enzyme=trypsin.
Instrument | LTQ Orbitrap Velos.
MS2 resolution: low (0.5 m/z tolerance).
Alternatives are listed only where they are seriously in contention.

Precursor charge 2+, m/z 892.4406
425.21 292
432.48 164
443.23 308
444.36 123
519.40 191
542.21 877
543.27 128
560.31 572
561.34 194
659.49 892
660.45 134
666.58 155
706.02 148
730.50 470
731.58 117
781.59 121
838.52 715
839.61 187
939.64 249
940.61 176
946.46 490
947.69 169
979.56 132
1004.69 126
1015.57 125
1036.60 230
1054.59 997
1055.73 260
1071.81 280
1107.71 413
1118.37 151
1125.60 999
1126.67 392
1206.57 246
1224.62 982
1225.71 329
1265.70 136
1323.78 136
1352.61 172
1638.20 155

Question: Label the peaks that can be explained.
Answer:
- 432.48: y4
- 519.40: y5
- 666.58: y6
- 781.59: y7
- 838.52: y8
- 939.64: y9
- 1054.59: y10
- 1125.60: y11
- 1224.62: y12
- 1323.78: y13
- 560.31: b5
- 659.49: b6
- 730.50: b7
- 946.46: b9
- 1118.37: b11
- 1265.70: b12
- 1352.61: b13
- 1036.60: y10-18
- 1206.57: y12-18
- 443.23: b4-18
- 542.21: b5-18
- 561.34: b5 M+1
- 660.45: b6 M+1
- 731.58: b7 M+1
- 839.61: y8 M+1
- 940.61: y9 M+1
- 1055.73: y10 M+1
- 1126.67: y11 M+1
- 1225.71: y12 M+1

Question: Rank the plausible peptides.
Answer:
* [-17.0265]-QFTTVVADTGDFSTLAK, probability 99%

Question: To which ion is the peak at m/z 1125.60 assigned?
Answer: m/z 1125.60 is y11: the last 11 residues (ADTGDFSTLAK), charge 1+.

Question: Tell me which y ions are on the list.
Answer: y4, y5, y6, y7, y8, y9, y10, y11, y12 and y13.

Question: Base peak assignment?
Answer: The ion y11 gives the peak at m/z 1125.60; it corresponds to the last 11 residues (ADTGDFSTLAK), charge 1+.